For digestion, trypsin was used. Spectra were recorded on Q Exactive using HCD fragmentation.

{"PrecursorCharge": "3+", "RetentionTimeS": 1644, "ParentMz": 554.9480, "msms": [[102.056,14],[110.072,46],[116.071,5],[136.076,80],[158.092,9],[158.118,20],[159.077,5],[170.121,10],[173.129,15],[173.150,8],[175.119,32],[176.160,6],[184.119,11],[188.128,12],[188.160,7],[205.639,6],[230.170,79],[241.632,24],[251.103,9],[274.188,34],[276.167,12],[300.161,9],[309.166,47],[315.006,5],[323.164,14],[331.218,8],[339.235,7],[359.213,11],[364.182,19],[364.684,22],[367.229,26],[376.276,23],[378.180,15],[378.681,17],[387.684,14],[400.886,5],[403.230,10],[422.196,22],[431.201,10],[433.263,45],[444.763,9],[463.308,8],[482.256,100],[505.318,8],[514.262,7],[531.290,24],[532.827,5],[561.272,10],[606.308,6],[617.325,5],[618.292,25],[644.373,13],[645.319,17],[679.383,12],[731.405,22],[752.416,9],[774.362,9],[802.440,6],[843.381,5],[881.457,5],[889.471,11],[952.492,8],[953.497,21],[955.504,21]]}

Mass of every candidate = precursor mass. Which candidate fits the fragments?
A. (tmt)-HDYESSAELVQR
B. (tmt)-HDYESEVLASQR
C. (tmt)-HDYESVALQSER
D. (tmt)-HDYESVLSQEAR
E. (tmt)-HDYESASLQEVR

E, i.e. (tmt)-HDYESASLQEVR. Ion matches (b and y): 13 for A, 12 for B, 12 for C, 12 for D and 17 for E.

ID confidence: confident, 99%
Assignments:
b2	482.256
imm Y	136.076
whole tag	230.170
imm H	110.072
y2	274.188
y1	175.119
b1	367.229
y4	531.290
b2^2	241.632
b5-18^2	422.196
y6	731.405
b3	645.319
b4-18^2	378.681
b3^2	323.164
b4^2	387.684
imm E	102.056
y5	644.373
y8	889.471
b1^2	184.119
b5^2	431.201
y3	403.230
y1-17	158.092
b4	774.362
y4-17	514.262
a1	339.235
y7	802.440
internal SA	159.077
b5-18	843.381
a3	617.325